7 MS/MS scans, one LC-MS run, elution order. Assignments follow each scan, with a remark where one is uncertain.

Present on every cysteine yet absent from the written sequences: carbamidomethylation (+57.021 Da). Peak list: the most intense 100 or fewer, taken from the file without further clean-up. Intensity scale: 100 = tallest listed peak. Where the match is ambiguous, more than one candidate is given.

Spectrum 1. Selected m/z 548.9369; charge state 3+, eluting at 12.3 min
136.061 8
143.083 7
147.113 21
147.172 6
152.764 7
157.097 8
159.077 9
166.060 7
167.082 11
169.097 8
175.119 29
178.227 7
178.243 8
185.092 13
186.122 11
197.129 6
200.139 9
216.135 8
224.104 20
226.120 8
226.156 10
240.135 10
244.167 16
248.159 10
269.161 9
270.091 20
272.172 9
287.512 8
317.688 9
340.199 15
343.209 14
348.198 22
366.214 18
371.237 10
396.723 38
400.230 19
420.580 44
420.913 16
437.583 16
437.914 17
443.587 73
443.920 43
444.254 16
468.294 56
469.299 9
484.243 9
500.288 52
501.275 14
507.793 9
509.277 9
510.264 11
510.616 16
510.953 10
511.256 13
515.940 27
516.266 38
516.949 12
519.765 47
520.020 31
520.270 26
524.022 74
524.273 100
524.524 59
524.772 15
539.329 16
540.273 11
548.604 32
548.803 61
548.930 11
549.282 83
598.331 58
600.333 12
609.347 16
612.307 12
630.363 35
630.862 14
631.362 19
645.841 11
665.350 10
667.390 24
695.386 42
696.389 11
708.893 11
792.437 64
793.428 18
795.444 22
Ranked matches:
#1 MSS(+79.97)PGGKKPPPTPQR, probability 70%
#2 MS(+79.97)SPGGKKPPPTPQR, probability 30%
Fragment assignments (best match):
* 175.12 = y1
* 340.20 = int(PGGK)
* 348.20 = y6^2
* 396.72 = y7^2
* 400.23 = y3
* 420.58 = y12^3
* 420.91 = y12^3+i
* 468.29 = int(PGGKK)
* 469.30 = int(PGGKK)+i
* 501.28 = y4
* 598.33 = y5
* 630.36 = y12^2
* 630.86 = y12^2+i
* 631.36 = y12^2+2i
* 695.39 = y6
* 696.39 = y6+i
* 792.44 = y7

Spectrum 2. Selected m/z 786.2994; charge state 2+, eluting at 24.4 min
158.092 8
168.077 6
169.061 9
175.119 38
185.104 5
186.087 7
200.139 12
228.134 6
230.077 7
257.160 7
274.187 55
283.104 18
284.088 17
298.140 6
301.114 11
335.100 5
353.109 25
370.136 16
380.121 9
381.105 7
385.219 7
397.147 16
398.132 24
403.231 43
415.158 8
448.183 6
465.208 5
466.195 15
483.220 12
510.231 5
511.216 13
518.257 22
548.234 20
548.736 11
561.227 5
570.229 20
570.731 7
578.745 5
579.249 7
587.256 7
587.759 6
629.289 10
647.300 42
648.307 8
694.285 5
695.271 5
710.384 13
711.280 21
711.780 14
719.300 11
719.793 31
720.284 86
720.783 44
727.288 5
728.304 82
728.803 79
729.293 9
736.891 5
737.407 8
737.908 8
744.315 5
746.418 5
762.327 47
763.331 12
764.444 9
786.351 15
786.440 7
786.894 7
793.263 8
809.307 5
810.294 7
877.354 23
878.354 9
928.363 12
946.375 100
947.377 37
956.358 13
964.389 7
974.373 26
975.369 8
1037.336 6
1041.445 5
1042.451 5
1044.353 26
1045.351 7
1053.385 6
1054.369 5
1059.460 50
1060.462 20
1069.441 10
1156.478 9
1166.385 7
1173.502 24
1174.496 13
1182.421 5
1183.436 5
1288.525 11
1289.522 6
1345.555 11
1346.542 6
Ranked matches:
#1 QGDNIS(+79.97)DDEDEVR, probability 99%
Fragment assignments:
* 158.09 = a2
* 168.08 = b2-18
* 169.06 = b2-17
* 175.12 = y1
* 186.09 = b2
* 200.14 = int(NI-28)
* 228.13 = int(NI)
* 230.08 = int(DN)
* 257.16 = y2-17
* 274.19 = y2
* 283.10 = b3-18
* 284.09 = b3-17
* 301.11 = b3
* 385.22 = y3-18
* 397.15 = b4-18
* 398.13 = b4-17
* 403.23 = y3
* 415.16 = b4
* 510.23 = b5-18
* 511.22 = b5-17
* 518.26 = y4
* 587.26 = y10-98^2
* 587.76 = y10-98^2+i
* 629.29 = y5-18
* 647.30 = y5
* 648.31 = y5+i
* 744.32 = y6-18
* 762.33 = y6
* 763.33 = y6+i
* 877.35 = y7
* 878.35 = y7+i
* 946.38 = y8-98
* 947.38 = y8-98+i
* 956.36 = b9-98
* 1044.35 = y8
* 1045.35 = y8+i
* 1059.46 = y9-98
* 1060.46 = y9-98+i
* 1173.50 = y10-98
* 1174.50 = y10-98+i
* 1288.53 = y11-98
* 1289.52 = y11-98+i
* 1345.56 = y12-98

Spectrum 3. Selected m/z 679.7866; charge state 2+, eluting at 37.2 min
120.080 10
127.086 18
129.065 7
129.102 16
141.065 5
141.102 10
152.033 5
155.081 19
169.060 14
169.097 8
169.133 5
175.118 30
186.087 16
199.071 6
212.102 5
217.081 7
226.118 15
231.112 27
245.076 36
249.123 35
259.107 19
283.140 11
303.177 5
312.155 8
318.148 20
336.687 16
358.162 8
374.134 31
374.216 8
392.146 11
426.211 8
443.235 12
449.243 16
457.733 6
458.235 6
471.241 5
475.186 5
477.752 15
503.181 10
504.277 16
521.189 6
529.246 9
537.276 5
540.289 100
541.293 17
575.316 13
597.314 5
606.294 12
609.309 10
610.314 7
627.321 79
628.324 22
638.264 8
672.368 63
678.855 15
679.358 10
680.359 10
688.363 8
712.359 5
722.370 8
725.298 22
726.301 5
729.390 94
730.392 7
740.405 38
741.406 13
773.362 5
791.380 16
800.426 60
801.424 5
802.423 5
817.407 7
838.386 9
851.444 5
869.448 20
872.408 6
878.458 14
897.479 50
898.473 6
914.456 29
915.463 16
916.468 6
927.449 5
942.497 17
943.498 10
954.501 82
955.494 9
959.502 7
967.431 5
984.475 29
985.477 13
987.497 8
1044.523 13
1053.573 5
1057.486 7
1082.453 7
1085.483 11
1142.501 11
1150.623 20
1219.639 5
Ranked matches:
#1 EFDELSPS(+79.97)AQR, probability 95%
Fragment assignments:
* 120.08 = imm F
* 175.12 = y1
* 249.12 = a2
* 259.11 = b2-18
* 303.18 = y2
* 358.16 = int(DEL)
* 374.13 = b3-18
* 374.22 = y3
* 392.15 = b3
* 443.24 = y4-98
* 503.18 = b4-18
* 521.19 = b4
* 540.29 = y5-98
* 541.29 = y5-98+i
* 627.32 = y6-98
* 628.32 = y6-98+i
* 638.26 = y5
* 725.30 = y6
* 726.30 = y6+i
* 740.41 = y7-98
* 741.41 = y7-98+i
* 838.39 = y7
* 869.45 = y8-98
* 967.43 = y8
* 984.48 = y9-98
* 985.48 = y9-98+i
* 1082.45 = y9

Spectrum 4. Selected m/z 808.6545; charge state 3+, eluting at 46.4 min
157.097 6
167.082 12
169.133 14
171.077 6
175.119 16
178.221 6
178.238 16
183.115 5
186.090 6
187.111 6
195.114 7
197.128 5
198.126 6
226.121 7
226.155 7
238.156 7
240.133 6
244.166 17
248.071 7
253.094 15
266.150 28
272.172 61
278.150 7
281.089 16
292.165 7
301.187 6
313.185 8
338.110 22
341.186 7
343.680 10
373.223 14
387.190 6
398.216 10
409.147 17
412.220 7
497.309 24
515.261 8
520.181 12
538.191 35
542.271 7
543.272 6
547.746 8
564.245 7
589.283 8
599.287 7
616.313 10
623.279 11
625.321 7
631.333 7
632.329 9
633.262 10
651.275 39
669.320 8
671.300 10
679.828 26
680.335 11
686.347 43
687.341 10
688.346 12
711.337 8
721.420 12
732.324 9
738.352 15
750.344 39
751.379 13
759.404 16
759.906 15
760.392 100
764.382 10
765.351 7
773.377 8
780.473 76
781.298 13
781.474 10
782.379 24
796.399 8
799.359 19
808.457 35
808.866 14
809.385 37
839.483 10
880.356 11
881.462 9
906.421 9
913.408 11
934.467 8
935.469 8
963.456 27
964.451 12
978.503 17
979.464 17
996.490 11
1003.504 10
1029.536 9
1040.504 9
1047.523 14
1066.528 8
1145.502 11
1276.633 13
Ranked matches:
#1 SCDELS(+79.97)PVS(+79.97)PTQGGYPSEPTR, probability 65%
#2 SCDELS(+79.97)PVSPT(+79.97)QGGYPSEPTR, probability 15%
#3 S(+79.97)CDELSPVS(+79.97)PTQGGYPSEPTR, probability 5%
Fragment assignments (best match):
* 175.12 = y1
* 187.11 = y3^2
* 248.07 = b2
* 343.68 = y6^2
* 373.22 = y3
* 589.28 = y5
* 669.32 = y6-17
* 679.83 = y13-98^2
* 680.34 = y13-98^2+i
* 686.35 = y6
* 906.42 = y8
* 963.46 = y9
* 964.45 = y9+i

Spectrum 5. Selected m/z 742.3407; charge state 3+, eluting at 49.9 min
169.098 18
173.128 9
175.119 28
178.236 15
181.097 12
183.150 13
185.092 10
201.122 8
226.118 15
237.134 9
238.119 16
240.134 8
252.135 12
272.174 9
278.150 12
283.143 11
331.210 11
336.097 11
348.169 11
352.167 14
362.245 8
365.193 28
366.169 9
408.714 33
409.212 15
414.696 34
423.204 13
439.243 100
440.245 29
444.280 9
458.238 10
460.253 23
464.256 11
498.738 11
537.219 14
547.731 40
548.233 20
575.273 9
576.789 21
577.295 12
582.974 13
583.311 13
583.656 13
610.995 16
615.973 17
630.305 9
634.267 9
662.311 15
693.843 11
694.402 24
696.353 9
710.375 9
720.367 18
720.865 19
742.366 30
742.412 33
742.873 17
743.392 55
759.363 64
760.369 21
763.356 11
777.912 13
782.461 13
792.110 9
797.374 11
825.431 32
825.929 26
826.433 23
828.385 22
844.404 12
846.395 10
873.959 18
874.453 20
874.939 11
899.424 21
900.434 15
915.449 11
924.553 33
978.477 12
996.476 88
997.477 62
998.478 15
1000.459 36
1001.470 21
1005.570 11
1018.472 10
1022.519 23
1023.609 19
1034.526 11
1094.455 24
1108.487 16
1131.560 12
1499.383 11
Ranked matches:
#1 RAQT(+79.97)PPISSLPAS(+79.97)PSDEVGR, probability 99%
Fragment assignments:
* 169.10 = int(PA)
* 173.13 = int(IS-28)
* 175.12 = y1
* 185.09 = int(PS)
* 201.12 = int(IS)
* 331.21 = y3
* 336.10 = int(PAS(+79.97))
* 366.17 = b6^2
* 414.70 = y8-98^2
* 439.24 = b4-98
* 440.25 = b4-98+i
* 460.25 = y4
* 498.74 = y10-98^2
* 537.22 = b4
* 547.73 = y10^2
* 548.23 = y10^2+i
* 575.27 = y5
* 634.27 = b5
* 662.31 = y6
* 759.36 = y7
* 760.37 = y7+i
* 828.39 = y8-98
* 844.40 = b7
* 899.42 = y9-98
* 900.43 = y9-98+i
* 996.48 = y10-98
* 997.48 = y10-98+i
* 998.48 = y10-98+2i
* 1000.46 = b9-18
* 1001.47 = b9-18+i
* 1018.47 = b9
* 1094.46 = y10
* 1131.56 = b10

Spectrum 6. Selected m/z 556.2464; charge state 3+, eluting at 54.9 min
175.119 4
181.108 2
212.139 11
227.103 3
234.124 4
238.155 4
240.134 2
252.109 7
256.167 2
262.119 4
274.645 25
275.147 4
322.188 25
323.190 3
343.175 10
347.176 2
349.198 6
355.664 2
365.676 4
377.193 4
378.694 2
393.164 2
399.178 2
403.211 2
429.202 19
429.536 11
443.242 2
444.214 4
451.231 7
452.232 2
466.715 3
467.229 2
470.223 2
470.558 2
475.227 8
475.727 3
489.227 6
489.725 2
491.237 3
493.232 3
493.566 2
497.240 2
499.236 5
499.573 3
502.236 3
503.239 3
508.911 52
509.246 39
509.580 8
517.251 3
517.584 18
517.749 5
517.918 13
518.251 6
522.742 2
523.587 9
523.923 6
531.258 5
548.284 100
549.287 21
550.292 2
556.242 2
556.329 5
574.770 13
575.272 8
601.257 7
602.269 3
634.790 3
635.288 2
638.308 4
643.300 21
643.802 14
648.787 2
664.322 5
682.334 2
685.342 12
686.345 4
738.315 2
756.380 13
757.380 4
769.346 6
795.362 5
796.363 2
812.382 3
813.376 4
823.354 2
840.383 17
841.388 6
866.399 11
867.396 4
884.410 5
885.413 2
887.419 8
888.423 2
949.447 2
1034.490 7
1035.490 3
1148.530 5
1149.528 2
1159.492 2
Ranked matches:
#1 TS(+79.97)IHNFMAHPEFR, probability 50%
#2 T(+79.97)SIHNFMAHPEFR, probability 45%
Fragment assignments (best match):
* 175.12 = y1
* 227.10 = int(PE)
* 234.12 = int(NF-28)
* 252.11 = int(HN)
* 262.12 = int(NF)
* 274.65 = y4^2
* 275.15 = y4^2+i
* 322.19 = y2
* 323.19 = y2+i
* 343.18 = y5^2
* 378.69 = y6^2
* 399.18 = int(HNF)
* 429.20 = y10^3
* 429.54 = y10^3+i
* 444.21 = y7^2
* 451.23 = y3
* 452.23 = y3+i
* 517.75 = y8^2
* 518.25 = y8^2+i
* 523.59 = parent-98^3
* 523.92 = parent-98^3+i
* 531.26 = y4-17
* 548.28 = y4
* 549.29 = y4+i
* 550.29 = y4+2i
* 556.24 = parent^3
* 574.77 = y9^2
* 575.27 = y9^2+i
* 634.79 = y10-17^2
* 635.29 = y10-17^2+i
* 643.30 = y10^2
* 643.80 = y10^2+i
* 682.33 = b6-98
* 685.34 = y5
* 686.35 = y5+i
* 756.38 = y6
* 757.38 = y6+i
* 813.38 = b7-98
* 884.41 = b8-98
* 885.41 = b8-98+i
* 887.42 = y7
* 888.42 = y7+i
* 1034.49 = y8
* 1035.49 = y8+i
* 1148.53 = y9
* 1149.53 = y9+i

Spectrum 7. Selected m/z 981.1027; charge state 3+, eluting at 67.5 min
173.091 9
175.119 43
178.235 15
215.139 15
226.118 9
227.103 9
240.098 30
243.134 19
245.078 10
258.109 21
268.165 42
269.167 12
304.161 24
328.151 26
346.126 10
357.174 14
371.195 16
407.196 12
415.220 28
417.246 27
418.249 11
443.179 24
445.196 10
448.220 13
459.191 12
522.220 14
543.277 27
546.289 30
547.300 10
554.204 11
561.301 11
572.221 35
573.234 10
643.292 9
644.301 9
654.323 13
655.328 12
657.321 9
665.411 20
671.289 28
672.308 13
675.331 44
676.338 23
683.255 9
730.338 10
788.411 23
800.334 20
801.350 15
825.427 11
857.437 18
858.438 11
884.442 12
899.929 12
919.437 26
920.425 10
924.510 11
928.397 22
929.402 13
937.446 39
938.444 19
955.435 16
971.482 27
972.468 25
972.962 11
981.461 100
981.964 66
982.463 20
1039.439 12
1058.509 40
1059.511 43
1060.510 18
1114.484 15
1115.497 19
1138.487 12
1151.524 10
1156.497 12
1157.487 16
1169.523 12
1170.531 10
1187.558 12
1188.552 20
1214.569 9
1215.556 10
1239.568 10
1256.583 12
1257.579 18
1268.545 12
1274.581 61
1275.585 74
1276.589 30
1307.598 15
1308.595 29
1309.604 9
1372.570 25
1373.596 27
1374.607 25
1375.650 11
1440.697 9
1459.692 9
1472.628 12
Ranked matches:
#1 ATLEQPETDEVEQVSESNS(+79.97)IEELER, probability 98%
Fragment assignments:
* 173.09 = b2
* 175.12 = y1
* 268.17 = b3-18
* 269.17 = b3-18+i
* 304.16 = y2
* 328.15 = int(PET)
* 346.13 = int(ETD)
* 357.17 = int(VEQ)
* 371.20 = int(LEQ)
* 415.22 = b4
* 417.25 = y3
* 418.25 = y3+i
* 443.18 = int(PETD)
* 445.20 = int(TDEV)
* 543.28 = b5
* 546.29 = y4
* 572.22 = int(PETDE)
* 657.32 = y5-18
* 671.29 = int(PETDEV)
* 675.33 = y5
* 676.34 = y5+i
* 788.41 = y6
* 800.33 = y13^2
* 857.44 = y7-98
* 858.44 = y7-98+i
* 971.48 = y8-98
* 1058.51 = y9-98
* 1059.51 = y9-98+i
* 1060.51 = y9-98+2i
* 1114.48 = b10
* 1138.49 = y9-18
* 1156.50 = y9
* 1187.56 = y10-98
* 1274.58 = y11-98
* 1275.59 = y11-98+i
* 1276.59 = y11-98+2i
* 1372.57 = y11

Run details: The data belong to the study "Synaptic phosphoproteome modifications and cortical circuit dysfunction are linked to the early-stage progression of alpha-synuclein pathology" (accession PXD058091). Sample source (organism): Mus musculus. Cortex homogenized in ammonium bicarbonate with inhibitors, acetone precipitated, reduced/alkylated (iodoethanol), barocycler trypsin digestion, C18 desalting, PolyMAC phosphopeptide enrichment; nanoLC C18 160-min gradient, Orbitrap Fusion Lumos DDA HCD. Sample details: strain: C57; material: sensorimotor cortex homogenate; treatment: monomeric alpha-synuclein (control); time: 3 months post-injection; extract: phosphopeptide enrichment (PolyMAC). The protease used was trypsin. Which instrument and fragmentation? Orbitrap Fusion Lumos and HCD.